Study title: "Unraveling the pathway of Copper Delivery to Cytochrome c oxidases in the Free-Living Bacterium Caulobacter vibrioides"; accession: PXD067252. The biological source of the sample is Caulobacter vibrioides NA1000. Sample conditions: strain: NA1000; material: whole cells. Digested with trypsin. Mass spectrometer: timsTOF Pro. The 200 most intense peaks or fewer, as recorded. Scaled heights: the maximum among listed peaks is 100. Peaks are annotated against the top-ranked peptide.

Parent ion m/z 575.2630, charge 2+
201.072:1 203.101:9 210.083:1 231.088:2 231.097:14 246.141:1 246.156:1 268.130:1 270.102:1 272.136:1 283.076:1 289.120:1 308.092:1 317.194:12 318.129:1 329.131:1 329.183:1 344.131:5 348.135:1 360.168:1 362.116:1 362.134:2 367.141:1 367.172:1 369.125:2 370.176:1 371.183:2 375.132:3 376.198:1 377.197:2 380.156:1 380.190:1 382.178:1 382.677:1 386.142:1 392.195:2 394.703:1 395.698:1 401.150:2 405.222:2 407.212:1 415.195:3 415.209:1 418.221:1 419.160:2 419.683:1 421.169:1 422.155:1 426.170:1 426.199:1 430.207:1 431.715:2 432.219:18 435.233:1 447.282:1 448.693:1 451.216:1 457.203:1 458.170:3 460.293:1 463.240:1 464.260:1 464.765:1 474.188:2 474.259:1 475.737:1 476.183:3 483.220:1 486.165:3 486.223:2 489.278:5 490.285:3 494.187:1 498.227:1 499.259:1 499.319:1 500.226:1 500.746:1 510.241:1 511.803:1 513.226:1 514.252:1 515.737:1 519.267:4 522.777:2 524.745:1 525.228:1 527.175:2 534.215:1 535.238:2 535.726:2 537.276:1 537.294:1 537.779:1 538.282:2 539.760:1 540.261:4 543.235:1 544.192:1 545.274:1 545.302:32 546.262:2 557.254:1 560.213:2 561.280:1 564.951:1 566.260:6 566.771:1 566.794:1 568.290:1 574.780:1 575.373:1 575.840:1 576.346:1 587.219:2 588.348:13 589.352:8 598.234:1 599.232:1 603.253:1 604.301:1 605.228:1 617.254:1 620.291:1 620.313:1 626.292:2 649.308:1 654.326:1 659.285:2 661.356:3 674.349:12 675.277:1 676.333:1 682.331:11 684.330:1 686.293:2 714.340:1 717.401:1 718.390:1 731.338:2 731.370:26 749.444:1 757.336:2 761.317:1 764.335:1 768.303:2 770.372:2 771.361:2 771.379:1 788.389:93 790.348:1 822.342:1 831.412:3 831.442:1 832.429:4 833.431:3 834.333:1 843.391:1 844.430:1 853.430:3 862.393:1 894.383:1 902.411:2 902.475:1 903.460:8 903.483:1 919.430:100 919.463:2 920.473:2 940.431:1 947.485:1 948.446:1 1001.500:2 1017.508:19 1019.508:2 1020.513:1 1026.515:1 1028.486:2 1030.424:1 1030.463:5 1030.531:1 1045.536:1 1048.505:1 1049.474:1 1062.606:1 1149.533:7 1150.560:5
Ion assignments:
246.156: y2 +AR
317.194: y3 +A
432.219: y4 +D
545.302: y5 +L
674.349: y6 +E
731.370: y7 +G
788.389: y8 +G
394.703: y8(2+)
919.430: y9 +M
524.745: y10(2+) +E
231.097: b2 +TE
362.134: b3 +M
419.160: b4 +G
476.183: b5 +G
605.228: b6 +E
415.195: y4-17
714.340: y7-17
770.372: y8-18
771.361: y8-17
902.411: y9-17
451.216: y9-18(2+)
1030.463: y10-18
515.737: y10-18(2+)
344.131: b3-18
401.150: b4-18
458.170: b5-18
587.219: b6-18
203.101: a2
566.260: parent-18(2+)
375.132: int. EMGG
771.379: y8-18 iso1
First choice: TEMGGELDAAR
Assignment confidence: 0.99
Mods: none; Elemental formula: C45H76N14O19S; Calculated monoisotopic mass: 1148.5132 Da; Error: -1.5 ppm; Backbone bonds with an ion: 9 of 10; Organism: Caulobacter vibrioides